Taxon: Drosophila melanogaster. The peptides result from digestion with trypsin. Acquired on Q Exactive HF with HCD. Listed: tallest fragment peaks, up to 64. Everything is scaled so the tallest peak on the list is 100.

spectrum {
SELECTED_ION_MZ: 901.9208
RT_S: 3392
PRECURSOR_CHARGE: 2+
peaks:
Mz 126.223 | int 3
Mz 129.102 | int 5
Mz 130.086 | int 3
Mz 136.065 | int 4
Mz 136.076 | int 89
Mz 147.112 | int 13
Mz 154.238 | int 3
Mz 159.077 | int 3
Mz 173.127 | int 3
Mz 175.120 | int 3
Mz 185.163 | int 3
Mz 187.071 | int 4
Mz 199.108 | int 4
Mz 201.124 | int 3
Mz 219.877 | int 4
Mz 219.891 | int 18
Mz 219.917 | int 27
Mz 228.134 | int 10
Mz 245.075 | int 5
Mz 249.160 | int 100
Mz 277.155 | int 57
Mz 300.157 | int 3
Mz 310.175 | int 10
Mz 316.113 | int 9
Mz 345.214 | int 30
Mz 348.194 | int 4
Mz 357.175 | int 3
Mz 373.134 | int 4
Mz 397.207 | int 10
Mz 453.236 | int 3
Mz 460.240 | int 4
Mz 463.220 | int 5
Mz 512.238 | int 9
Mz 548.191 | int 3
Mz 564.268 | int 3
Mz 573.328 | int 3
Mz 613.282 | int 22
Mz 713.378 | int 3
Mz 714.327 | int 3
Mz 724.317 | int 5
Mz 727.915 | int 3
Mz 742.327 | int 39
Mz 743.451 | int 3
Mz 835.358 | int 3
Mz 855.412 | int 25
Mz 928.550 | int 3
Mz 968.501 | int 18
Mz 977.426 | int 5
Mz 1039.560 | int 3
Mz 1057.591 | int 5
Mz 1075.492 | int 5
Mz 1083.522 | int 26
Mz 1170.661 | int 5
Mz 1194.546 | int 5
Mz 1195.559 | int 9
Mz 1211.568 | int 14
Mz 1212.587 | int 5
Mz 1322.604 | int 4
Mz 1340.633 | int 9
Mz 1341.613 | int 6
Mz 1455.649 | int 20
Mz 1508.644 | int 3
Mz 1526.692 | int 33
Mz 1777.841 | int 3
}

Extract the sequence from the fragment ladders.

The neutral mass is 1801.827 Da for the 2+ precursor at m/z 901.9208.

Starting from water plus a proton (19.018), the y series reads from the C-terminus:
y1 147.112: +128.094 = K
y2 310.175: +163.063 = Y
y3 397.207: +87.032 = S
y4 512.238: +115.031 = D
y5 613.282: +101.044 = T
y6 742.327: +129.045 = E
y7 855.412: +113.085 = L/I
y8 968.501: +113.089 = L/I
y9 1083.522: +115.021 = D
y10 1211.568: +128.046 = Q
y12 1455.649: +244.081 = perhaps D + E, or M(+15.99) + P (order unknown)
y13 1526.692: +71.043 = A
End of the y ladder to MH+: 276.14 = perhaps L/I + Y (order unknown)

b series, N-terminal end first, starting from the mass of a proton (1.007):
b2 277.155: +276.148 = perhaps L/I + Y (order unknown)
b3 348.194: +71.039 = A
b4 463.220: +115.026 = D
b 835.358: +372.138 = a gap, left open

Between the cleavages of b 463.220 and y 1211.568, by the precursor mass: 129.05 = E

Sequence with mass gaps: [276.148 Da]ADEQDLLETDSYK. Any L could be I.

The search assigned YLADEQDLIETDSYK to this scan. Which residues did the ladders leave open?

276.148 = YL (calculated 276.147)
Its calculated mass is 1801.826 Da, and the precursor gives 1801.827.

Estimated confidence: 0.99
Identified fragments:
147.11 y1
310.18 y2
397.21 y3
512.24 y4
613.28 y5
742.33 y6
855.41 y7
968.50 y8
1083.52 y9
1211.57 y10
1340.63 y11
1455.65 y12
1526.69 y13
277.16 b2
348.19 b3
463.22 b4
835.36 b7
129.10 y1-H2O
130.09 y1-NH3
724.32 y6-H2O
1194.55 y10-NH3
1322.60 y11-H2O
249.16 a2
159.08 int AD-CO
187.07 int AD
245.08 int DE
300.16 int LAD
316.11 int ADE
357.18 int QDL
373.13 int DEQ
136.08 Y immonium